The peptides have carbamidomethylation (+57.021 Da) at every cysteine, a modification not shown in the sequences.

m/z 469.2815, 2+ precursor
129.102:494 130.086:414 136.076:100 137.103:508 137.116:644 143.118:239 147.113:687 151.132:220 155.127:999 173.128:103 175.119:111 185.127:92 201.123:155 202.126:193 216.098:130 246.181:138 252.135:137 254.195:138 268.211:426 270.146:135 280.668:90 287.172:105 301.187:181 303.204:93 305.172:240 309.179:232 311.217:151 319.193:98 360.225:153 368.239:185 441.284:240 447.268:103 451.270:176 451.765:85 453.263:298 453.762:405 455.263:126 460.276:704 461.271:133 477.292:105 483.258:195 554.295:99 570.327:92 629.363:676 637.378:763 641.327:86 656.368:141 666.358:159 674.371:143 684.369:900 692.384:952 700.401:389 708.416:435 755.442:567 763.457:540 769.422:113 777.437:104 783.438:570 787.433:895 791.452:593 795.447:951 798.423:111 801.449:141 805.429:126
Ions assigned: y1 +R = 175.12, y3 +LY = 451.27, y5 +RT = 708.42, b6 = 763.46, y6-H2O = 791.45, b3-H2O = 368.24, prec-H2O^2+ = 460.28, imm(Y) = 136.08
Assignment: KTRTLYR
Confidence: 0.50
Other contenders: none of these (prob. 0.50)
Measured neutral mass: 936.548 Da

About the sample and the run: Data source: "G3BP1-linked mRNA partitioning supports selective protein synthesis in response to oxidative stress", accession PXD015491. The origin of the sample is Homo sapiens. Recorded for this sample: strain: PC-3; material: cells; extract: streptavidin pull-down of APEX-biotinylated proteins; silac mix: light empty-vector APEX control and heavy APEX-G3BP1. The digesting enzyme was trypsin. Instrument: Orbitrap Fusion Lumos, HCD.